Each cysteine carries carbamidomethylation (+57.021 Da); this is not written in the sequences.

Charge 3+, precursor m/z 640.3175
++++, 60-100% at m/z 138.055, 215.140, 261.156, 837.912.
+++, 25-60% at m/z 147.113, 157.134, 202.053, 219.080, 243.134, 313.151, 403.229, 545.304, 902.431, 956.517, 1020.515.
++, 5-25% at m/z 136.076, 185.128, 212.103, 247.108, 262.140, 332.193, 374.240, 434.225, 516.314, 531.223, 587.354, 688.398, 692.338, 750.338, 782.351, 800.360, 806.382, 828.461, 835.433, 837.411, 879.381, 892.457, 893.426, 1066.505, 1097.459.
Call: AM[Oxidation]PNTPATVGAGM[Oxidation]TAIAANK (prob. 99%)
Mods: oxidation on M2 and oxidation on M13 | Monoisotopic mass: 1917.9288 Da | Error: +1.0 ppm | Explained intensity: 42% | Bond coverage: 13 of 19 | From protein: Pyrroline-5-carboxylate reductase (proC, P74572) | Protein's organism: Synechocystis sp. | Precursor neutral mass: 1917.931 Da
Peak assignments:
147.11,y1
219.08,b2
261.16,y2
313.15,internal PNT
332.19,y3
403.23,y4
516.31,y5
531.22,b5
587.35,y6
688.40,y7
782.35,b8-H2O
800.36,b8
828.46,y9-CH4SO
835.43,y8
892.46,y9
956.52,y11-CH4SO
1020.52,y11
1066.51,b12-H2O

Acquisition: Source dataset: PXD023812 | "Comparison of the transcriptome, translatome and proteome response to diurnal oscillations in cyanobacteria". The biological source of the sample is Synechocystis sp. PCC 6803 substr. GT-I. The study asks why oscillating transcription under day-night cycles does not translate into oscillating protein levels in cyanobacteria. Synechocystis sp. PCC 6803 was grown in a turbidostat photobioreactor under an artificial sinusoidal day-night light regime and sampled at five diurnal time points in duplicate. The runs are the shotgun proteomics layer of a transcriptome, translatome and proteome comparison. Sample details: strain: PCC 6803 substrain GT-I; material: cells; medium: BG-11; setting: turbidostat photobioreactor, artificial day-night light regime, 7% CO2. Protein cleavage by trypsin. MS2 spectra: HCD, acquired on Q Exactive HF.